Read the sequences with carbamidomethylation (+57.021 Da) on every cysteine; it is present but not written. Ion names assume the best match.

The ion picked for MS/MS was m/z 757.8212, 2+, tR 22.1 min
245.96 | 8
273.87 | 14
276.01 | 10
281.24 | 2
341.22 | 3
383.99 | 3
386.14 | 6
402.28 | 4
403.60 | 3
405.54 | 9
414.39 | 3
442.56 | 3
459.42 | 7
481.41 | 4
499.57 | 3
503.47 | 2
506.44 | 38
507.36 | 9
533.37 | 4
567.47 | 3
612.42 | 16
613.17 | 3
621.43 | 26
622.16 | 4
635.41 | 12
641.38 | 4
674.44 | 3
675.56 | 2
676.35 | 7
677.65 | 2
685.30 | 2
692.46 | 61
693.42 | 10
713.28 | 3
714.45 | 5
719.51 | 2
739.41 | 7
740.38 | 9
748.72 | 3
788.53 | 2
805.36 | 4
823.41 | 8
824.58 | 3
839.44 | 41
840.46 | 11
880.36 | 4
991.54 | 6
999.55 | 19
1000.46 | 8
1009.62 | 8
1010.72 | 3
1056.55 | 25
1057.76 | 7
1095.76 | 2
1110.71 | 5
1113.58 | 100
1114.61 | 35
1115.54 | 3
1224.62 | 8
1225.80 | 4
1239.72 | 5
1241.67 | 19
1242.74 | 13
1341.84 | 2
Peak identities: 506.44 y4, 635.41 y5, 692.46 y6, 839.44 y7, 999.55 y8, 1056.55 y9, 1113.58 y10, 1241.67 y11, 621.43 y11^2+, 714.45 y12^2+, 402.28 b3, 459.42 b4, 676.35 b6, 823.41 b7, 880.36 b8, 1009.62 b9, 1239.72 b11, 674.44 y6-H2O, 1224.62 y11-NH3, 612.42 y11-H2O^2+, 805.36 b7-H2O, 991.54 b9-H2O, 507.36 y4 M+1, 693.42 y6 M+1, 824.58 b7 M+1, 840.46 y7 M+1, 1000.46 y8 M+1, 1010.72 b9 M+1, 1114.61 y10 M+1, 1225.80 y11-NH3 M+1, 1242.74 y11 M+1
Suggested sequence: SWQGGCFGETETR
P(correct): 99%
Theoretical neutral mass: 1513.6256 Da
Mass error: +1.5 ppm
Intensity explained: 78%
Bond coverage: 10 of 12
Protein: Esterase (SLIV_07595, A0ABM5QXM2)
Species: Streptomyces lividans
Neutral mass: 1513.628 Da
Stretches of unproven order: T10-E11, T12-R13

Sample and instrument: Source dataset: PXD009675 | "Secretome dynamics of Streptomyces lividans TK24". The sample was taken from Streptomyces lividans TK24. Recorded for this sample: strain: TK24; material: culture supernatant (secretome); medium: minimal medium; time: late-log exponential phase; method: in-solution digestion. The digest was prepared with trypsin. Peptides were fragmented with CID. MS2 resolution: low (0.5 m/z tolerance).